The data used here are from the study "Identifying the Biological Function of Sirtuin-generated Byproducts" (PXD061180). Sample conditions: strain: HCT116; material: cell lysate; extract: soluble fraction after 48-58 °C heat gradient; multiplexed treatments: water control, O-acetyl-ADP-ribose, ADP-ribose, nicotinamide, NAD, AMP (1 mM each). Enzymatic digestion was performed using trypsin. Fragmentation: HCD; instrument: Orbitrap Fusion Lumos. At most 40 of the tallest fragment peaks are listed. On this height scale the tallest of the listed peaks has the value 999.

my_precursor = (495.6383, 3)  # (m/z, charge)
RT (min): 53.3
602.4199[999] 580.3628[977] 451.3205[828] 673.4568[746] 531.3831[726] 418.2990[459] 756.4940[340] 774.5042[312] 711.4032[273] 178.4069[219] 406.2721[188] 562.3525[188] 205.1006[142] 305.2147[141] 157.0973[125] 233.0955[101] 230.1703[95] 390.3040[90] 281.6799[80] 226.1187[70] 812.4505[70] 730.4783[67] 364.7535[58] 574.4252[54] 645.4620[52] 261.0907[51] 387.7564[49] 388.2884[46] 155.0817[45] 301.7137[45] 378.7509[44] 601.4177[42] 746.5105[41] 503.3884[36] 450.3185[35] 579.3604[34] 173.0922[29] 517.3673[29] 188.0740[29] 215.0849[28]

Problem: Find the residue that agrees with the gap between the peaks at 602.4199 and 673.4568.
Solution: The distance between the peaks is 71.0369, which fits the residue mass of alanine (A), 71.0371.

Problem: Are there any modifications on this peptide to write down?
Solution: Yes, the following: a TMTpro tag on the N-terminus and a TMTpro tag on K8.

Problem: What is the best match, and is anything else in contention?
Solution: [TMTpro]-LLAATMEK[TMTpro]
Reliability: near certain, 99%

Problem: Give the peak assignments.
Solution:
- y1, 451.32
- y2, 580.36
- y3, 711.40
- y4, 812.45
- b1, 418.30
- b2, 531.38
- b3, 602.42
- b4, 673.46
- b5, 774.50
- y2-18, 562.35
- y2-18^2, 281.68
- b5-18, 756.49
- a1, 390.30
- a2, 503.39
- a3, 574.43
- a4, 645.46
- a5, 746.51
- int AT-18, 155.08
- int AT, 173.09
- int TM-28, 205.10
- int TM-18, 215.08
- int TM, 233.10
- int ME, 261.09
- intact tag, 305.21

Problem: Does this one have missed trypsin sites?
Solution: Count: 0.

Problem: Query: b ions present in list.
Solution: b1, b2, b3, b4 and b5.

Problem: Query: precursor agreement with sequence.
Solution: Taking 495.6383 as the calculated m/z, the error equals +0.1 ppm.

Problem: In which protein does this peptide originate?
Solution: E3 ubiquitin-protein ligase HECTD1 (HECTD1, Q9ULT8), residues 2598 to 2605.